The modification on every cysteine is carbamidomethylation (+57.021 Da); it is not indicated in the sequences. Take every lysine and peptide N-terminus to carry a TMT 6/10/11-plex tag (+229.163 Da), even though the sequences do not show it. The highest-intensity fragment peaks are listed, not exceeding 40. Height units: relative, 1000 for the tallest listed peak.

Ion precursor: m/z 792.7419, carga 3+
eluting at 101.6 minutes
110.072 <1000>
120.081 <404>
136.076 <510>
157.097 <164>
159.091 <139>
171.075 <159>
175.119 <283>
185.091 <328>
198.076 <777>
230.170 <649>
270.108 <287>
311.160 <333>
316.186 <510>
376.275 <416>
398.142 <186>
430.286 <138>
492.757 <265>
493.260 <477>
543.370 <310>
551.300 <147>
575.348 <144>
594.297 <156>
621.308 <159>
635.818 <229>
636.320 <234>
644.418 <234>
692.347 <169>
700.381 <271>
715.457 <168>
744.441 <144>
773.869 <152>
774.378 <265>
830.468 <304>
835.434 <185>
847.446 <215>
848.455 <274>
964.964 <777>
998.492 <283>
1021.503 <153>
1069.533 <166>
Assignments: y1 +R 175.119, y5 575.348, y7 +ME 835.434, y8 +Y 998.492, y9 +A 1069.533, y14++ 773.869, b2 +VT 430.286, b3 +L 543.370, b4 +T 644.418, b5 +A 715.457, y18-H2O++ 964.964, internal TLT 316.186, Y immonium 136.076, whole tag 230.170
Sequence: VTLTADTSTSTAYMELSSLR
Conf.: 99%
Molecular formula: C98[13C]4H171N24[15N]O37S | Error: -2.3 ppm | Bonds covered: 10 of 19

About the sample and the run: Sample: Canis lupus familiaris. Sample details: material: cerebrospinal fluid. Peptides were generated by digestion with trypsin. MS used: Q Exactive Plus.